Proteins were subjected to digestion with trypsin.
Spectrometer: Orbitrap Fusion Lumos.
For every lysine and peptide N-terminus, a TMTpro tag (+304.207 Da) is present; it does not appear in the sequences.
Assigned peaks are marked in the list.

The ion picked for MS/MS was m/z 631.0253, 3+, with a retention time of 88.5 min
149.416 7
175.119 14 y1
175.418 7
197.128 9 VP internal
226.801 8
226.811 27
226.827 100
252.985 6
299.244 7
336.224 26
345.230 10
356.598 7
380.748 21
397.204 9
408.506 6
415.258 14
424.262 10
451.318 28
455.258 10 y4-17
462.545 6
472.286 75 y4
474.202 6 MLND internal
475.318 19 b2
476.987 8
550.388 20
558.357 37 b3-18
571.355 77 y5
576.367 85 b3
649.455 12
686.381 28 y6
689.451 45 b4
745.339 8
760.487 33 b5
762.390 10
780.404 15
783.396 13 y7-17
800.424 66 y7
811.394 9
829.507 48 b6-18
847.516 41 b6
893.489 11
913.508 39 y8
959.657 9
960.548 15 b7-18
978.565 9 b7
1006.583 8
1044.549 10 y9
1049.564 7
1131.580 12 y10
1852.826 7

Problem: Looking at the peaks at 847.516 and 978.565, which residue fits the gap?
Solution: The gap equals 131.049 and corresponds to methionine (M), which has a residue mass of 131.040.

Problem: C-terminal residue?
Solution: R (arginine).

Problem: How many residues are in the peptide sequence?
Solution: A total of 15 residues.

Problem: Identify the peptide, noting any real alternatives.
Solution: GLTLASMLNDVPISR (99%)

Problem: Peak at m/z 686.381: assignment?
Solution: That peak, m/z 686.381, is y6: the last 6 residues (DVPISR), charge 1+.

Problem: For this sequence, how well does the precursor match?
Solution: Error in ppm: -1.5 (calculated m/z 631.0263).

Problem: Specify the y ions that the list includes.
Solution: y1, y4, y5, y6, y7, y8, y9 and y10.